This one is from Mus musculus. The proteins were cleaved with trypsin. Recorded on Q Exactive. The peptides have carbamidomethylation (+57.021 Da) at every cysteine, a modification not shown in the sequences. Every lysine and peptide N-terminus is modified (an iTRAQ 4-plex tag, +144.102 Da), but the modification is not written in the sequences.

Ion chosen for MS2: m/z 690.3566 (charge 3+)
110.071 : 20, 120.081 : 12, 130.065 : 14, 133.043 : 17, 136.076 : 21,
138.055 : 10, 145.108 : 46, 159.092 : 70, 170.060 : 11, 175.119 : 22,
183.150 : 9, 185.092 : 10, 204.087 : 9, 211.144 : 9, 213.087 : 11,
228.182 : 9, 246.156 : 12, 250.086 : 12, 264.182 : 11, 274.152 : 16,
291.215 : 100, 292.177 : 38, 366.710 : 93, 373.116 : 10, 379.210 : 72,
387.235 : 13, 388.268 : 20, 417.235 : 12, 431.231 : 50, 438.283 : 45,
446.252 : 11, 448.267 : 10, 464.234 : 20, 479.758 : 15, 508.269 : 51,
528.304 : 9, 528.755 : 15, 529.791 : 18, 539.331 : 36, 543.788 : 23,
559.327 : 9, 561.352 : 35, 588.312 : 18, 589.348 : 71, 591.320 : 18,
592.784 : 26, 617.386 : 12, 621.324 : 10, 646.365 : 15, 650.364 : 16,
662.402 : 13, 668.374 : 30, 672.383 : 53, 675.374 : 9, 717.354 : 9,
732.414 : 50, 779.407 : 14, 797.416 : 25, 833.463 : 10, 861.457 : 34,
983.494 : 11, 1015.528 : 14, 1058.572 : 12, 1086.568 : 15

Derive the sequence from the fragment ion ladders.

For precursor m/z 690.3566 and charge 3+: neutral mass 2068.048 Da.

Start at 19.018 (water plus a proton) and follow the y series from the C-terminus:
y1 291.215: +272.197 = K(+144.10)
y2 438.283: +147.068 = F
y3 539.331: +101.048 = T
y4 668.374: +129.043 = E
y5 797.416: +129.042 = E
y6 983.494: +186.078 = W
Remaining mass between the last y ion and MH+: 1085.56 = a gap of unknown composition

b series, reading in from the N-terminus, initial value a proton (1.007):
b 617.386: +616.379 = a gap of unknown composition
b 732.414: +115.028 = D
b 861.457: +129.043 = E
b 1015.528: +154.071 = a gap that may be G + P (this step gives no order)
b 1086.568: +71.040 = A

Combined: [616.379]DE[154.071]AWEETFK. These steps give only the mass of each gap.

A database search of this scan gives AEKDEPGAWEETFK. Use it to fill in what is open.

[iTRAQ4plex]-AEK[iTRAQ4plex] weighs 616.379, for the gap of 616.379.
PG weighs 154.074, for the gap of 154.071.
Total: 2068.048 Da calculated, 2068.048 Da from the precursor.

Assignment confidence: secure, 99%
Labelled peaks:
120.081 Imm-F
145.108 whole tag
159.092 Imm-W
291.215 y1
366.710 b4++
431.231 b5++
438.283 y2
479.758 b6++
508.269 b7++
539.331 y3
543.788 b8++
617.386 b3
650.364 y4-H2O
668.374 y4
732.414 b4
779.407 y5-H2O
797.416 y5
833.463 a5
861.457 b5
983.494 y6
1015.528 b7
1058.572 a8
1086.568 b8